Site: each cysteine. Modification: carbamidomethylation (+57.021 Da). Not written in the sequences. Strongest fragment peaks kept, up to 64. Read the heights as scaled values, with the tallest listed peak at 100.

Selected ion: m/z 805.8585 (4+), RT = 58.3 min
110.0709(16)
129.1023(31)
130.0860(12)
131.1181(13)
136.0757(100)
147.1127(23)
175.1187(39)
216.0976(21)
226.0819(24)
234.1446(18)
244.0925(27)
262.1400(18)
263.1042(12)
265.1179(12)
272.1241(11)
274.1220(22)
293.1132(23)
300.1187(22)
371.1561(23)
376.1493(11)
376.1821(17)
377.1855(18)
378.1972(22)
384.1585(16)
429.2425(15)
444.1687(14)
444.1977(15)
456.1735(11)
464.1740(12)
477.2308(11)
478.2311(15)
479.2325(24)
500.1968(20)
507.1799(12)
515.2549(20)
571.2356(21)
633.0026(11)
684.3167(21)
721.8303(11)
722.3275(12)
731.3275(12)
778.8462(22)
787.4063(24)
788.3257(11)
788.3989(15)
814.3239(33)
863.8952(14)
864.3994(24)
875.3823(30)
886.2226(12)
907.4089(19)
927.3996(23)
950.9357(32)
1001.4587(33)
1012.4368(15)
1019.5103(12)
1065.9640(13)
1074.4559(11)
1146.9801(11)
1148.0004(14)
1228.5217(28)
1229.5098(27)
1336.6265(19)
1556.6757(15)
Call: ENPSDAEALYETSSGLNTLSEHGSSEHGSSK
Estimated confidence: 99%
PTMs: none | Chemical formula: C131H202N38O57 | Intensity explained: 63% | From protein: Acrosomal protein SP-10 (ACRV1, P26436) | Location: 47-77 | Protein's organism: Homo sapiens | Measured neutral mass: 3219.405 Da | Order not fixed by the main ion series: E1-N2, P3-A8, G15-L16, T18-L19, S20-E21, G23-S24, S25-E26, G28-S29
Ions assigned: 110.07 immonium H | 129.10 y1-H2O | 130.09 y1-NH3 | 136.08 immonium Y | 147.11 y1 | 216.10 a2 | 226.08 b2-H2O | 234.14 y2 | 244.09 b2 | 265.12 internal-YE-CO | 272.12 internal-AEA | 293.11 internal-YE | 300.12 internal-PSD | 371.16 internal-PSDA | 378.20 y4 | 477.23 internal-EALY | 500.20 internal-PSDAE | 515.25 y5 | 571.24 internal-PSDAEA | 721.83 y14(2+) | 722.33 y14(2+) M+1 | 731.33 y7 | 778.85 y15(2+) | 814.32 b8 | 863.90 y17(2+) | 864.40 y17(2+) M+1 | 875.38 y9 | 907.41 y18(2+) | 927.40 b9 | 950.94 y19(2+) | 1001.46 y20(2+) | 1012.44 y10 | 1065.96 y21(2+) | 1228.52 y12 | 1556.68 y15

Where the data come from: This one is from Homo sapiens. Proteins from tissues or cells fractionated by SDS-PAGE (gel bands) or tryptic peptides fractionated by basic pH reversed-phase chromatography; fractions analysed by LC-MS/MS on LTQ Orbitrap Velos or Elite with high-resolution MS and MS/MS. Sample conditions: clinical group: histologically normal; time: adult; material: testis; extract: basic reversed-phase peptide fractionation; method: basic reversed-phase fractionation, LTQ Orbitrap Elite; fraction: 23. The technique used to fragment the peptides was HCD.